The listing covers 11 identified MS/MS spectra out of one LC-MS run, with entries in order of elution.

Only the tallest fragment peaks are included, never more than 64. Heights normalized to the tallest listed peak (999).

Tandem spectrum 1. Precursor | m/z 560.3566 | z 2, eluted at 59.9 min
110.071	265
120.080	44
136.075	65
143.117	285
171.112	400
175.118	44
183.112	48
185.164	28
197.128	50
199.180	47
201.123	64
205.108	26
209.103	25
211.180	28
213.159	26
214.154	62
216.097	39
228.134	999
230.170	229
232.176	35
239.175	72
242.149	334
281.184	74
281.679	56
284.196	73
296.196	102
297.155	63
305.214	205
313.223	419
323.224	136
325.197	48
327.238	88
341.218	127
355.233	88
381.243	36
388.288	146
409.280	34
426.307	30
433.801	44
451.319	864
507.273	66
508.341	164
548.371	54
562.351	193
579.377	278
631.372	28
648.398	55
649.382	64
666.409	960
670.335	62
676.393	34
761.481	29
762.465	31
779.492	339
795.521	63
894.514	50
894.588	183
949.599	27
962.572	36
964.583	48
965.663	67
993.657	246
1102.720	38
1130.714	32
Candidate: VAGLLSQK(tmtpro)
ID confidence: confident, 99%
Modified residues: a TMTpro tag on K8 | Molecular formula: C44[13C]7H91N11[15N]2O14 | Precursor mass error: +0.2 ppm | Bonds covered: 6 of 7 | Taxon: Mus musculus
Fragment assignments:
- b3+, 228.134
- y3+, 666.409
- y1+, 451.319
- a4+, 313.223
- b2+, 171.112
- y4+, 779.492
- int. AGL, 242.149
- a2+, 143.117
- y2+, 579.377
- whole tag, 305.214
- y2-NH3+, 562.351
- b4+, 341.218
- int. AGLL, 355.233
- int. GLL, 284.196
- int. LS, 201.123
- y3-NH3+, 649.382
- y3-H2O+, 648.398
- int. LS-H2O, 183.112
- int. SQ, 216.097
- y4-H2O++, 381.243
- y4-NH3+, 762.465
- y4-H2O+, 761.481
- y6+, 949.599

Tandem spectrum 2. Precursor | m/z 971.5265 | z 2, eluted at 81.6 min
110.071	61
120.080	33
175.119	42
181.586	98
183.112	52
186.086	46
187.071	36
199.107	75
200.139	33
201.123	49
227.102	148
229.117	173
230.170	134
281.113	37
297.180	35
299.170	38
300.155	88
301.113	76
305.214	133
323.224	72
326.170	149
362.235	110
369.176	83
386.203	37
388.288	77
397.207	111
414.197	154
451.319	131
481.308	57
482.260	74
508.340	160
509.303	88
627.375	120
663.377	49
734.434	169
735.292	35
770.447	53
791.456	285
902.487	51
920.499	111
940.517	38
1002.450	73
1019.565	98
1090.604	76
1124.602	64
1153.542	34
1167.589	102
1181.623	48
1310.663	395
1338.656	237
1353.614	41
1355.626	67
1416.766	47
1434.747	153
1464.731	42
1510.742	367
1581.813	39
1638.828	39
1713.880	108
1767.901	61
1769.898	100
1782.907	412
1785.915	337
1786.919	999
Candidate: LDANIPEVAVEGPEGK(tmtpro)
ID confidence: confident, 99%
Modified residues: a TMTpro tag on K16 | Molecular formula: C79[13C]7H141N19[15N]2O29 | Precursor mass error: +0.2 ppm | Bonds covered: 10 of 15 | Taxon: Mus musculus
Fragment assignments:
- y5+, 791.456
- b2+, 229.117
- y4+, 734.434
- y2+, 508.340
- b4+, 414.197
- int. PEV, 326.170
- whole tag, 305.214
- y1+, 451.319
- y6+, 920.499
- int. PEVA, 397.207
- y7+, 1019.565
- b3+, 300.155
- int. DAN, 301.113
- y8+, 1090.604
- y6-H2O+, 902.487
- a2+, 201.123
- int. ANI, 299.170
- a4+, 386.203

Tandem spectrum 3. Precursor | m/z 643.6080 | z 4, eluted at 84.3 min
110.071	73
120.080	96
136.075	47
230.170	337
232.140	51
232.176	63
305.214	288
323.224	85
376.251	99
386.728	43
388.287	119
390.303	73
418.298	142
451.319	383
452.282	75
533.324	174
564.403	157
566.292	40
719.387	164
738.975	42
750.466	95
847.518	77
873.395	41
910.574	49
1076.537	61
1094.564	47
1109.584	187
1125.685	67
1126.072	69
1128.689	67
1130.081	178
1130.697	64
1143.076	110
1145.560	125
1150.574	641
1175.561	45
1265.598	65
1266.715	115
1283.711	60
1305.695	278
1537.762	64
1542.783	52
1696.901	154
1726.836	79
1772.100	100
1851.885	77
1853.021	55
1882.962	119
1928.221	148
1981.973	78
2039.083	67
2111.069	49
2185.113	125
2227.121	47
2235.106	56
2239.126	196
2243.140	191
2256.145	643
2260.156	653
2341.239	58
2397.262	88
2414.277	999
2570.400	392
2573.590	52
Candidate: (tmtpro)-IDADK(tmtpro)DGFVTEGELK(tmtpro), carrying a sodium ion in place of a proton (+21.982 Da) at an undetermined site
ID confidence: probable, 90%
Taxon: Mus musculus
Fragment assignments:
- y1+, 451.319
- whole tag, 305.214
- y9+, 1305.695
- b2+, 533.324
- b4+, 719.387
- y2+, 564.403
- b1+, 418.298
- b6+, 1266.715
- immonium F, 120.080
- y4+, 750.466
- a1+, 390.303
- y13+, 2039.083
- y11+, 1853.021

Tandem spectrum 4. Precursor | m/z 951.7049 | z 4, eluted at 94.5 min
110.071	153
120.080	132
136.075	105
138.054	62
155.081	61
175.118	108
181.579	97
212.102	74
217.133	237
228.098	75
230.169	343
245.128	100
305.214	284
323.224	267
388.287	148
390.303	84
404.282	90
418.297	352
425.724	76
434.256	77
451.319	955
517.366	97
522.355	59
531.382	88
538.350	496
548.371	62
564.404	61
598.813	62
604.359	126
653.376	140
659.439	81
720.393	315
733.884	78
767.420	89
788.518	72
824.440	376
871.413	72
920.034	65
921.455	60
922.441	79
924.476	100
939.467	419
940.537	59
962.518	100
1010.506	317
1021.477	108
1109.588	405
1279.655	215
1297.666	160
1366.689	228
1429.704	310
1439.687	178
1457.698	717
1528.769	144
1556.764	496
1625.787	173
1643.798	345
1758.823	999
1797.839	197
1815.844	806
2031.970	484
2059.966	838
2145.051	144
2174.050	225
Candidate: (tmtpro)-RGSDELFSTC(cam)VSNGPFIMSSSASAAN(deam)GNDSK(tmtpro) via the M+1 peak
ID confidence: probable, 90%
Modified residues: a TMTpro tag on the N-terminus, carbamidomethylation on C10, deamidation on N26 and a TMTpro tag on K31 | Molecular formula: C146[13C]14H254N40[15N]4O58S2 | Bonds covered: 15 of 30 | Taxon: Mus musculus
Fragment assignments:
- y1+, 451.319
- b10+, 1457.698
- y2+, 538.350
- b11+, 1556.764
- y6+, 939.467
- b7+, 1109.588
- y5+, 824.440
- b12+, 1643.798
- y7+, 1010.506
- b4+, 720.393
- a10+, 1429.704
- whole tag, 305.214
- int. PF-CO, 217.133
- b9-H2O+, 1279.655
- b14-NH3+, 1797.839
- b10-H2O+, 1439.687
- b12-H2O+, 1625.787
- b9+, 1297.666
- a11+, 1528.769
- y3+, 653.376
- immonium F, 120.080
- b16-NH3++, 1021.477
- int. PF, 245.128
- b6+, 962.518
- y4+, 767.420
- y6-NH3+, 922.441
- b8++, 598.813
- int. GP, 155.081
- y6-H2O+, 921.455

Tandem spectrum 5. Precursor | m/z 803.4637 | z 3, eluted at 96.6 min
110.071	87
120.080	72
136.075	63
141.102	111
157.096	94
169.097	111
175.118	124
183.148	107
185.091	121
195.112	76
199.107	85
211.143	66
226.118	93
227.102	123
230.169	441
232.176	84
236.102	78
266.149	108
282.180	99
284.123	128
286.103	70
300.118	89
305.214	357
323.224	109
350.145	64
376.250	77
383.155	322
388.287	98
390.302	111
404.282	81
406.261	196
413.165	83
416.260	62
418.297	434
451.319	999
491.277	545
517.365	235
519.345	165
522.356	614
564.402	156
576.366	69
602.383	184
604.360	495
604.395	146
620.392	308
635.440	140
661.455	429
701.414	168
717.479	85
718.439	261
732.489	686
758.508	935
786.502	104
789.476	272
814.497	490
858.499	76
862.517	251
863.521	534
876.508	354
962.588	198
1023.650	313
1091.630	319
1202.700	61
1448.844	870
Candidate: (tmtpro)-ADIPLPEGEASPPAPPLK(tmtpro) via the M+1 peak
ID confidence: confident, 99%
Modified residues: a TMTpro tag on the N-terminus and a TMTpro tag on K18 | Molecular formula: C98[13C]14H181N21[15N]4O32 | Bonds covered: 10 of 17 | Taxon: Mus musculus
Fragment assignments:
- y1+, 451.319
- y4+, 758.508
- b2+, 491.277
- b3+, 604.360
- b5+, 814.497
- y3+, 661.455
- whole tag, 305.214
- y7+, 1023.650
- b4+, 701.414
- y2+, 564.402
- int. PEG, 284.123
- int. PPA, 266.149
- a5+, 786.502
- int. PEGE, 413.165
- b1+, 376.250
- a3+, 576.366

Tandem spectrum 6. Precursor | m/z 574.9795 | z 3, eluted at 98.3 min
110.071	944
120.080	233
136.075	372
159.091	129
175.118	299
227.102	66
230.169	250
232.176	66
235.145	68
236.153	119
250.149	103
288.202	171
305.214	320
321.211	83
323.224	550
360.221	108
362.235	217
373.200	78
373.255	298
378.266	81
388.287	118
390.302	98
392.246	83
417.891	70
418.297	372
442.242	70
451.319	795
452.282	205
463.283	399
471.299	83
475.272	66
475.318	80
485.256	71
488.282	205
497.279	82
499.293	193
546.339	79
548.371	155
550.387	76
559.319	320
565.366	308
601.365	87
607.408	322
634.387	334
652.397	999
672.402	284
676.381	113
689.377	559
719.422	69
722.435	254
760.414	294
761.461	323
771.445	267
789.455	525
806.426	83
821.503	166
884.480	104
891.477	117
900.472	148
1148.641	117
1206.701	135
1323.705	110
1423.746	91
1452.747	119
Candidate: (tmtpro)-SAPEAASMLAAELR via the M+2 peak
ID confidence: confident, 99%
Modified residues: a TMTpro tag on the N-terminus | Molecular formula: C67[13C]7H126N18[15N]2O24S | Bonds covered: 9 of 13 | Taxon: Mus musculus
Fragment assignments:
- b4+, 689.377
- b2+, 463.283
- whole tag, 305.214
- y5+, 559.319
- y1+, 175.118
- b5+, 760.414
- y6+, 672.402
- y4+, 488.282
- y2+, 288.202
- b7-H2O+, 900.472
- b1+, 392.246

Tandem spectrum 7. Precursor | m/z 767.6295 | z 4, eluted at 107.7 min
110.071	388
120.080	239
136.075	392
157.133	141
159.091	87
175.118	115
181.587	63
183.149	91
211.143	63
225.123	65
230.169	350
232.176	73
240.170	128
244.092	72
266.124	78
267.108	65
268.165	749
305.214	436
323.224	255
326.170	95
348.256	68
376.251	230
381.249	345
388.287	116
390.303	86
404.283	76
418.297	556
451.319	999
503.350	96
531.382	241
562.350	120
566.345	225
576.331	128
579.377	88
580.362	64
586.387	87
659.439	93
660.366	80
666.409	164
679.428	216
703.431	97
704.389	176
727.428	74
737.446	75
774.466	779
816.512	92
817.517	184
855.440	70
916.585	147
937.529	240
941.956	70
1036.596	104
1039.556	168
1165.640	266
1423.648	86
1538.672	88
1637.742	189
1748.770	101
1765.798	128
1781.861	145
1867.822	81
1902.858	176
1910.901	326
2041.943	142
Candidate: (tmtpro)-ILQDYVEHQVDDEMMSAASQK(tmtpro) with a sodium ion in place of a proton (+21.982 Da); the site is not settled
ID confidence: probable, 90%
Taxon: Mus musculus
Fragment assignments:
- y1+, 451.319
- b4+, 774.466
- b1+, 418.297
- whole tag, 305.214
- immonium Y, 136.075
- immonium H, 110.071
- b13+, 1910.901
- b7+, 1165.640
- b2+, 531.382
- b5+, 937.529
- y12+, 1637.742
- y14+, 1902.858
- y3+, 666.409
- b12+, 1781.861
- b14+, 2041.943
- y13+, 1765.798
- y2-NH3+, 562.350
- b6+, 1036.596
- y13-NH3+, 1748.770
- b3+, 659.439
- y11+, 1538.672
- y2+, 579.377
- y10+, 1423.648
- a1+, 390.303
- int. HQ, 266.124
- y4+, 737.446
- int. QD, 244.092
- int. EH, 267.108

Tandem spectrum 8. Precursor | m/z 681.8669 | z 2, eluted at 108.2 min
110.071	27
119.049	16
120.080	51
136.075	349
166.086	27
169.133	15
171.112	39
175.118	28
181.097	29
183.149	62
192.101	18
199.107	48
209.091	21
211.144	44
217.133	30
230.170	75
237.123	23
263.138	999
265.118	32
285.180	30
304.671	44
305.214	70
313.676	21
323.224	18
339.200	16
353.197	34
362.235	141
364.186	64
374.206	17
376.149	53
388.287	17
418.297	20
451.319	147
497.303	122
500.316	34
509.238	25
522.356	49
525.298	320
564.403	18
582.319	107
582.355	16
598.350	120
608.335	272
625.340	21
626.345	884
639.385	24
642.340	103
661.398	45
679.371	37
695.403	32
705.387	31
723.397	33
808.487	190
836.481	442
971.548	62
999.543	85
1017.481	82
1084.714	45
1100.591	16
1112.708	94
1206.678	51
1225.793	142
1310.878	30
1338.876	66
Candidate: (tmtpro)-GYTPIYTPF
ID confidence: confident, 99%
Modified residues: a TMTpro tag on the N-terminus | Molecular formula: C61[13C]7H96N10[15N]2O17 | Precursor mass error: +0.0 ppm | Bonds covered: 8 of 8 | Taxon: Mus musculus | Termini: one end was not made by the enzyme
Fragment assignments:
- y2+, 263.138
- b3+, 626.345
- b5+, 836.481
- immonium Y, 136.075
- b2+, 525.298
- b3-H2O+, 608.335
- a5+, 808.487
- b1+, 362.235
- a2+, 497.303
- a3+, 598.350
- b6+, 999.543
- whole tag, 305.214
- y3+, 364.186
- int. PI-CO, 183.149
- a6+, 971.548
- immonium F, 120.080
- int. TP, 199.107
- int. PI, 211.144
- int. TP-CO, 171.112
- b4+, 723.397
- int. YT, 265.118
- a4+, 695.403
- b4-H2O+, 705.387
- int. TP-H2O, 181.097
- y1+, 166.086
- y4-H2O+, 509.238
- int. YT-CO, 237.123
- int. PIY, 374.206
- b7+, 1100.591

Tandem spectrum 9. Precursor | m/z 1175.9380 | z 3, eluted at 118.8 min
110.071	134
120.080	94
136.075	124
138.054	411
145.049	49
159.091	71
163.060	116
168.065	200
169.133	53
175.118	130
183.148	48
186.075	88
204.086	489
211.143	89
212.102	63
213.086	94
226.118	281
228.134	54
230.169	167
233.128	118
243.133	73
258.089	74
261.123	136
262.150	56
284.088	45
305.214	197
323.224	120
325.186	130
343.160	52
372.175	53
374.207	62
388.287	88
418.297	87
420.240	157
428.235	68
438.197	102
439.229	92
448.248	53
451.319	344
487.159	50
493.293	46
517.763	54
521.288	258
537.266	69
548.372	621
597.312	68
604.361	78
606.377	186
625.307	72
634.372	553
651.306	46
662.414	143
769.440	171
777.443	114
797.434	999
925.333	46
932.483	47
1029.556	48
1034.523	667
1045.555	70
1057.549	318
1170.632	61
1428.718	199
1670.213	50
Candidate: (tmtpro)-DTIYPYLEEIPDPQVNWIPC(cam)DNPK(tmtpro) via the M+1 peak
ID confidence: confident, 98%
Modified residues: a TMTpro tag on the N-terminus, carbamidomethylation on C20 and a TMTpro tag on K24 | Molecular formula: C149[13C]14H244N32[15N]4O48S | Bonds covered: 12 of 23 | Taxon: Mus musculus
Fragment assignments:
- b4+, 797.434
- y6+, 1034.523
- y2+, 548.372
- b3+, 634.372
- y1+, 451.319
- b6+, 1057.549
- int. PQ, 226.118
- b2+, 521.288
- b9+, 1428.718
- whole tag, 305.214
- a3+, 606.377
- a4+, 769.440
- b1+, 420.240
- y3+, 662.414
- int. YP, 261.123
- int. PQV, 325.186
- immonium Y, 136.075
- int. YP-CO, 233.128
- y4+, 777.443
- int. PDPQ, 438.197
- int. PD, 213.086
- int. PQVN, 439.229
- int. IP, 211.143
- int. PC(cam), 258.089
- int. LE, 243.133
- int. PQVNW, 625.307
- immonium W, 159.091
- int. IYPY, 537.266
- int. NP, 212.102
- int. IYP, 374.207
- b7+, 1170.632
- y6++, 517.763
- int. QV, 228.134
- int. LEE, 372.175
- int. PC(cam)DN, 487.159
- a6+, 1029.556
- int. IP-CO, 183.148
- int. PDPQVN, 651.306
- a2+, 493.293

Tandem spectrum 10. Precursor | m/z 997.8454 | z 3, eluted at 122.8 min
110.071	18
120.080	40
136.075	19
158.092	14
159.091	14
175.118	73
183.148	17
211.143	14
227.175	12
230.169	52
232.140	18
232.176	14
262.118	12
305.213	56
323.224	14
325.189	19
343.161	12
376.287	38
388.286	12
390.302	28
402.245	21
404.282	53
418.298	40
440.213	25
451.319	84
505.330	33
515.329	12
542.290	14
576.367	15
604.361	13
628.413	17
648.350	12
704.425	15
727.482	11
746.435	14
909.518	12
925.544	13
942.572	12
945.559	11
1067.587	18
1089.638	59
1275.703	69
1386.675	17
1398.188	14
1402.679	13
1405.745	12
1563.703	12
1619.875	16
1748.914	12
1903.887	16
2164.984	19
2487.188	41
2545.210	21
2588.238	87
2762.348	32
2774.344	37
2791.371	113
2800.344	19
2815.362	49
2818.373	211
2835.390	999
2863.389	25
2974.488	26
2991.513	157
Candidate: (tmtpro)-VTAQSTNSEETIEGEFNTVLLAVGR and a sodium ion in place of a proton (+21.982 Da), position not fixed by the fragments
ID confidence: probable, 90%
Taxon: Mus musculus
Fragment assignments:
- precursor+, 2991.513
- y24+, 2588.238
- y1+, 175.118
- y12+, 1275.703
- y10+, 1089.638
- whole tag, 305.213
- b1+, 404.282
- y23+, 2487.188
- immonium F, 120.080
- a1+, 376.287
- b2+, 505.330
- y4+, 402.245
- y2+, 232.140
- y6+, 628.413
- b3+, 576.367
- b4+, 704.425
- y1-NH3+, 158.092
- y9-NH3+, 925.544
- y5+, 515.329
- y9+, 942.572
- y7+, 727.482

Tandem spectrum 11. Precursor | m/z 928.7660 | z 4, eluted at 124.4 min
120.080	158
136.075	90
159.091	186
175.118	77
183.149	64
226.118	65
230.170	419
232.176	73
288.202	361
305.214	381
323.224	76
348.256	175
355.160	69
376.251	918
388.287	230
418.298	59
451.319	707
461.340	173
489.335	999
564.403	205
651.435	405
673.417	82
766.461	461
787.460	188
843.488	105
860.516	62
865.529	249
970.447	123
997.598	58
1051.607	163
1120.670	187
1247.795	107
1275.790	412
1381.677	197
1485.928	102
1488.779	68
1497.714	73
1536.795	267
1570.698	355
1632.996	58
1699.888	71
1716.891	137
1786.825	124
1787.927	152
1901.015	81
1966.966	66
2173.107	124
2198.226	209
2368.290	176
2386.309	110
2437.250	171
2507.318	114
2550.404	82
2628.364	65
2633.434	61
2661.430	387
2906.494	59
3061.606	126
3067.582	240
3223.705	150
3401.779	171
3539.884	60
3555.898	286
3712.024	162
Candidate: (tmtpro)-AIPQEK(tmtpro)PIFLSVEDTSFQWVDSLK(tmtpro) + a sodium ion in place of a proton (+21.982 Da) (site open)
ID confidence: probable, 90%
Taxon: Mus musculus
Fragment assignments:
- b2+, 489.335
- b1+, 376.251
- y1+, 451.319
- y4+, 766.461
- b6+, 1275.790
- y3+, 651.435
- b18+, 2661.430
- whole tag, 305.214
- y5+, 865.529
- b14+, 2198.226
- y2+, 564.403
- int. PQEK(tmtpro), 787.460
- immonium W, 159.091
- b16-H2O+, 2368.290
- a1+, 348.256
- a2+, 461.340
- y18+, 2437.250
- y6+, 1051.607
- precursor+, 3712.024
- immonium F, 120.080
- y22+, 3223.705
- b21+, 3061.606
- b16+, 2386.309
- a6+, 1247.795
- b5+, 843.488
- b8+, 1485.928
- int. PQE, 355.160
- y14+, 1966.966
- int. PQ, 226.118
- a18+, 2633.434
- b9+, 1632.996
- int. PQEK(tmtpro)PI, 997.598

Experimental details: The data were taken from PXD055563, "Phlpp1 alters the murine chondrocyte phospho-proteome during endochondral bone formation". organism=Mus musculus. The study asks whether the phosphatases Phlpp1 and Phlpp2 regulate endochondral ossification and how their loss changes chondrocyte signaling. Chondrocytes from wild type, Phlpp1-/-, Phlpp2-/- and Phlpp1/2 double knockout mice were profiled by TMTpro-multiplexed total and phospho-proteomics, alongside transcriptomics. Recorded for this sample: material: chondrocytes; extract: total protein (unenriched); fraction: 11. The digesting enzyme was trypsin. Spectra from Orbitrap Fusion Lumos.